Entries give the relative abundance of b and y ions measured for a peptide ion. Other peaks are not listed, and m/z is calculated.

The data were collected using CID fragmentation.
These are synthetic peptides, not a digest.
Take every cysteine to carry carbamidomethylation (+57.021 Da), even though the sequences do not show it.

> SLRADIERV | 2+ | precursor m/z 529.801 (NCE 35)
274.187 12 <y2>
316.174 6 <y5^2+>
357.224 9 <b3>
429.743 9 <y7^2+>
471.262 100 <b8^2+>
516.314 47 <y4>
543.289 53 <b5>
631.341 6 <y5>
656.373 6 <b6>
702.378 16 <y6>
785.415 28 <b7>

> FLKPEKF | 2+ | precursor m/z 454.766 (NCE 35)
166.086 48 <y1>
243.657 1 <b4^2+>
261.160 2 <b2>
294.181 21 <y2>
324.689 2 <y5^2+>
372.226 29 <b6^2+>
381.231 33 <y6^2+>
389.255 59 <b3>
423.224 18 <y3>
486.307 4 <b4>
520.277 100 <y4>
615.350 71 <b5>
743.445 77 <b6>
761.456 8 <y6>

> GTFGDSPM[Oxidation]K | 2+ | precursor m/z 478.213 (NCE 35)
147.113 3 <y1>
159.076 7 <b2>
294.148 3 <y2>
306.145 3 <b3>
363.166 4 <b4>
391.201 10 <y3>
399.179 100 <y7^2+>
449.702 3 <y8^2+>
565.225 3 <b6>
593.260 17 <y5>
650.281 61 <y6>
797.350 47 <y7>
809.313 7 <b8>

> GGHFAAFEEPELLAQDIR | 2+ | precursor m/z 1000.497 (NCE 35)
288.203 5 <y2>
399.178 6 <b4>
403.230 2 <y3>
470.215 14 <b5>
531.289 5 <y4>
541.252 23 <b6>
602.326 18 <y5>
643.296 2 <b12^2+>
688.320 30 <b7>
715.410 12 <y6>
799.386 5 <b15^2+>
801.412 1 <y14^2+>
817.363 34 <b8>
828.494 8 <y7>
856.899 2 <b16^2+>
874.946 4 <y15^2+>
913.441 2 <b17^2+>
943.476 22 <y16^2+>
946.405 83 <b9>
957.536 8 <y8>
971.987 9 <y17^2+>
1043.458 2 <b10>
1054.589 100 <y9>
1172.501 4 <b11>
1183.632 46 <y10>
1285.585 11 <b12>
1312.674 47 <y11>
1398.669 18 <b13>
1459.743 47 <y12>
1469.706 9 <b14>
1530.780 28 <y13>
1597.765 5 <b15>
1601.817 19 <y14>
1712.792 12 <b16>
1748.885 8 <y15>
1825.875 4 <b17>

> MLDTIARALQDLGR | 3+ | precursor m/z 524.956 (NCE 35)
245.132 8 <b2>
345.224 2 <y3>
360.159 3 <b3>
436.737 1 <b8^2+>
460.251 3 <y4>
461.206 3 <b4>
464.770 3 <y8^2+>
493.279 4 <b9^2+>
500.288 24 <y9^2+>
556.830 7 <y10^2+>
557.308 7 <b10^2+>
574.291 3 <b5>
588.310 7 <y5>
607.354 8 <y11^2+>
664.868 100 <y12^2+>
721.410 21 <y13^2+>
872.466 2 <b8>

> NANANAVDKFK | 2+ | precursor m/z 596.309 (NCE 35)
186.087 24 <b2>
294.181 39 <y2>
300.130 24 <b3>
354.208 9 <y6^2+>
371.167 32 <b4>
411.229 2 <y7^2+>
422.276 100 <y3>
446.748 6 <y8^2+>
485.210 7 <b5>
503.769 80 <y9^2+>
523.257 6 <b10^2+>
537.303 32 <y4>
539.288 44 <y10^2+>
556.247 16 <b6>
636.372 29 <y5>
655.316 12 <b7>
707.409 46 <y6>
770.343 50 <b8>
821.452 87 <y7>
892.489 74 <y8>
898.438 12 <b9>
1006.532 58 <y9>
1045.506 30 <b10>

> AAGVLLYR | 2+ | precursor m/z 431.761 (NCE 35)
143.081 13 <b2>
175.119 61 <y1>
200.103 11 <b3>
282.679 4 <y4^2+>
299.171 48 <b4>
332.213 6 <y5^2+>
338.182 26 <y2>
360.724 19 <y6^2+>
396.242 26 <y7^2+>
412.255 50 <b5>
451.266 44 <y3>
525.340 20 <b6>
564.350 100 <y4>
663.419 7 <y5>
688.403 19 <b7>
720.440 52 <y6>

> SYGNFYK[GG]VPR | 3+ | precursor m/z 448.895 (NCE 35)
175.119 2 <y1>
251.103 10 <b2>
272.172 12 <y2>
307.193 7 <y4^2+>
371.240 11 <y3>
388.724 7 <y5^2+>
422.167 4 <b4>
462.259 6 <y6^2+>
487.722 2 <b7^2+>
519.280 2 <y7^2+>
537.256 2 <b8^2+>
547.791 100 <y8^2+>
569.235 3 <b5>
613.378 6 <y4>
629.322 6 <y9^2+>
732.299 1 <b6>
776.441 2 <y5>

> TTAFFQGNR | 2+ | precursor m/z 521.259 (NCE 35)
175.119 10 <y1>
203.103 21 <b2>
274.140 11 <b3>
289.162 6 <y2>
311.159 3 <y5^2+>
346.183 38 <y3>
384.693 4 <y6^2+>
420.212 27 <y7^2+>
421.208 27 <b4>
470.735 7 <y8^2+>
474.242 36 <y4>
568.277 10 <b5>
621.310 78 <y5>
696.335 12 <b6>
753.357 2 <b7>
768.379 59 <y6>
839.416 100 <y7>
867.400 4 <b8>

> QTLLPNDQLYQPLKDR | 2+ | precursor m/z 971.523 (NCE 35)
456.282 7 <b4>
580.825 13 <y9^2+>
628.378 53 <y5>
743.886 100 <y12^2+>
756.436 20 <y6>
782.404 13 <b7>
800.428 33 <y13^2+>
856.970 20 <y14^2+>
919.500 20 <y7>
1032.584 13 <y8>
1160.642 60 <y9>
1486.765 80 <y12>

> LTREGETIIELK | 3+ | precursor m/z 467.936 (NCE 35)
147.113 1 <y1>
215.139 10 <b2>
250.645 3 <b4^2+>
251.665 5 <y4^2+>
260.197 36 <y2>
308.207 13 <y5^2+>
343.677 13 <b6^2+>
358.731 19 <y6^2+>
371.240 14 <b3>
389.239 15 <y3>
394.201 15 <b7^2+>
423.253 6 <y7^2+>
450.743 20 <b8^2+>
451.763 17 <y8^2+>
500.283 5 <b4>
502.324 100 <y4>
507.285 6 <b9^2+>
516.285 3 <y9^2+>
557.304 8 <b5>
571.806 15 <b10^2+>
594.335 28 <y10^2+>
615.408 32 <y5>
628.348 11 <b11^2+>
644.859 41 <y11^2+>
686.347 25 <b6>
716.455 17 <y6>
787.394 21 <b7>
900.479 7 <b8>

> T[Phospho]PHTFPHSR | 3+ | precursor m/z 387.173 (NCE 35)
175.119 6 <y1>
248.635 19 <y4^2+>
262.151 9 <y2>
279.074 25 <b2>
322.169 9 <y5^2+>
332.628 6 <b5^2+>
372.693 66 <y6^2+>
381.155 69 <b6^2+>
399.210 6 <y3>
416.133 9 <b3>
441.222 100 <y7^2+>
489.749 91 <y8^2+>
493.200 9 <b8^2+>
496.263 12 <y4>

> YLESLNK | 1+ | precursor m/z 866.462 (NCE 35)
261.156 30 <y2>
277.155 24 <b2>
374.240 26 <y3>
406.197 17 <b3>
461.272 100 <y4>
493.229 20 <b4>
590.314 46 <y5>
606.313 24 <b5>
703.398 29 <y6>
720.356 26 <b6>